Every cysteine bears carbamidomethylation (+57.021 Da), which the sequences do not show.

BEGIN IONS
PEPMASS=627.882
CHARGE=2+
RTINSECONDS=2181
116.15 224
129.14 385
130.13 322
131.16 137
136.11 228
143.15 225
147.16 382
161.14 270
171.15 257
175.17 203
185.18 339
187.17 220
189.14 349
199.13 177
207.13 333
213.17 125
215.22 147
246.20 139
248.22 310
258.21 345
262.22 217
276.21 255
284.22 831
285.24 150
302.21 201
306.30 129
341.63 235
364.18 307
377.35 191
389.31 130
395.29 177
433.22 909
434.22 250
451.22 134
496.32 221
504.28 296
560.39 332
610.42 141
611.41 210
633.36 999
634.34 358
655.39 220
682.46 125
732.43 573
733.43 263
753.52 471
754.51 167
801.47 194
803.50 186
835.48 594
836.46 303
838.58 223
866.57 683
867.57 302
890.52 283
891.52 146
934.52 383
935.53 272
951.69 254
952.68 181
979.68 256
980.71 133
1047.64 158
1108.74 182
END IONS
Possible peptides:
1) RVQQVAALIEK [confident, 99%]
Modified residues: none
Molecular formula: C55H99N17O16
Calculated monoisotopic mass: 1253.7456 Da
Explained intensity: 20%
Cleavages seen: 6 of 10
Observed mass: 1253.749 Da
Peaks accounted for: 147.16 = y1; 276.21 = y2; 389.31 = y3; 611.41 = b5; 682.46 = b6; 753.52 = b7; 866.57 = b8; 979.68 = b9; 1108.74 = b10; 129.14 = a1; 754.51 = b7 isotope; 867.57 = b8 isotope; 980.71 = b9 isotope

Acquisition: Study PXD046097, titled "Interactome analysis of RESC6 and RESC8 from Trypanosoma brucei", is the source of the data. The sample material stems from Trypanosoma brucei. Biotin labelling (100 µM, 20 min), mitochondrial isolation, streptavidin bead pulldown, SDS-aided on-bead precipitation and trypsin digestion; nano-LC on a 65 cm CSH C18 column, Orbitrap Fusion Lumos, DDA with HCD and ion trap MS2. Recorded for this sample: strain: procyclic form 29-13; material: mitochondrial extract; extract: streptavidin pulldown of biotinylated proteins; genotype: RESC6-TurboID, RESC14 RNAi. The digesting enzyme was trypsin. Acquisition details: instrument Orbitrap Fusion Lumos, fragmentation HCD. Fragment tolerance: 0.5 m/z.